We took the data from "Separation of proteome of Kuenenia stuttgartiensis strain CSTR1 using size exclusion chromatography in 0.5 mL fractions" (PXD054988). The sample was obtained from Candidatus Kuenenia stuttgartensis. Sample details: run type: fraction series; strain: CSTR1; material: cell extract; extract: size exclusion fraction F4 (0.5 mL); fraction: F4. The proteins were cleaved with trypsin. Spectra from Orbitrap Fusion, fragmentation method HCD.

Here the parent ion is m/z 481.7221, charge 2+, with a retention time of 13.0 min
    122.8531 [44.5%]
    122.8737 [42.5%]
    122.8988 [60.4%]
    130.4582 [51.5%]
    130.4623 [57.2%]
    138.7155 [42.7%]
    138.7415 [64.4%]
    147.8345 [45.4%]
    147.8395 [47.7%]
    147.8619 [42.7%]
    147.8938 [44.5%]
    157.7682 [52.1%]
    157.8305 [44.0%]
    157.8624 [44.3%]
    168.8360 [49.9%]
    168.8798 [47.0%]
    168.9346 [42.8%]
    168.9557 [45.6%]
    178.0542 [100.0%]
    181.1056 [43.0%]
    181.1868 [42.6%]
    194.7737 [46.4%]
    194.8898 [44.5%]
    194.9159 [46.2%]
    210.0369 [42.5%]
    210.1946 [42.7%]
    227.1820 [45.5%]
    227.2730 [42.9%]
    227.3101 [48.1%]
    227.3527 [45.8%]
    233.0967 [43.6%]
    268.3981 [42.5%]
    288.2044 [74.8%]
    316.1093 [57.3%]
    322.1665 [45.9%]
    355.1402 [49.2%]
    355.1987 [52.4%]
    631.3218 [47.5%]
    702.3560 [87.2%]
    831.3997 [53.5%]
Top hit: MEANNDIR (confidence 0.98)
PTMs: none
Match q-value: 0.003
Protein's organism: Kuenenia stuttgartiensis
Observed mass: 961.430 Da
Interpreted peaks:
- a2, 233.10
- y2, 288.20
- y5, 631.32
- y6, 702.36
- y7, 831.40